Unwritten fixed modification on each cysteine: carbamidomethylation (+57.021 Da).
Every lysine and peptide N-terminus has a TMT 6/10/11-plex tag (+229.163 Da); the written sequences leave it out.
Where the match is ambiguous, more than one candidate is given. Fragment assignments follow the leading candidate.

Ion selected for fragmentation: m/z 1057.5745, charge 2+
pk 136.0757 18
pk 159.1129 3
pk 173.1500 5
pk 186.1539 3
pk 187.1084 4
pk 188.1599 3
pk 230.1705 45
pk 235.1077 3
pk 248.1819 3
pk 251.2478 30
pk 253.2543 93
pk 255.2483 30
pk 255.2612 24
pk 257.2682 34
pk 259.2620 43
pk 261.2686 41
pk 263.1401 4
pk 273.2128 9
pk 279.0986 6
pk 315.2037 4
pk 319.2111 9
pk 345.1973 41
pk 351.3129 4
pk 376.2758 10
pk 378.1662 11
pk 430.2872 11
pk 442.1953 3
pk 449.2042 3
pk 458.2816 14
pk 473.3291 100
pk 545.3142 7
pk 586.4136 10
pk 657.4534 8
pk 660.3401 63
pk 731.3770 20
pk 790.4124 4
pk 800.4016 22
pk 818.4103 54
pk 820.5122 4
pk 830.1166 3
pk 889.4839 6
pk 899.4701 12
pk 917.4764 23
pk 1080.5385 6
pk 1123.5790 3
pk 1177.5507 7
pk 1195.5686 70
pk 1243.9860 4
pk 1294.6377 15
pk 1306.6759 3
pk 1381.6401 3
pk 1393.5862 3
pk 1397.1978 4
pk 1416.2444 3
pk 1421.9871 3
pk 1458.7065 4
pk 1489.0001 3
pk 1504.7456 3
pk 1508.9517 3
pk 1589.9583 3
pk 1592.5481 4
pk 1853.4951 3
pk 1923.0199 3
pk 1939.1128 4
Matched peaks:
- 376.2758: y1
- 473.3291: y2
- 586.4136: y3
- 657.4534: y4
- 820.5122: y5
- 345.1973: b1
- 458.2816: b2
- 545.3142: b3
- 660.3401: b4
- 731.3770: b5
- 818.4103: b6
- 917.4764: b7
- 1080.5385: b8
- 1195.5686: b9
- 1294.6377: b10
- 800.4016: b6-H2O
- 899.4701: b7-H2O
- 1177.5507: b9-H2O
- 430.2872: a2
- 790.4124: a6
- 889.4839: a7
- 159.1129: int(SV-CO)
- 187.1084: int(SV)
- 235.1077: int(YA)
- 263.1401: int(VY)
- 279.0986: int(YD)
- 378.1662: int(VYD)
- 449.2042: int(DVYA)
- 136.0757: imm Y
- 230.1705: cleaved tag
Peptide candidates:
1. DISDASVYDVYALPK: very strong, 99%
Modified residues: only the fixed ones
Monoisotopic mass: 2113.1349 Da
Mass error: -0.2 ppm
Matched intensity: 60%
From protein: 40S ribosomal protein S26 (MGAL_10B021156, A0A8B6EK07)

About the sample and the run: Organism of origin: Mytilus galloprovincialis. Sample details: material: oocytes; multiplexed conditions: seawater control, DMSO 1.5 M, ethylene glycol 1.5 M, each cryoprotectant with flash freezing or monitored slow freezing; fraction: 4. Peptides were generated by digestion with trypsin. Instrument: LTQ Orbitrap Elite.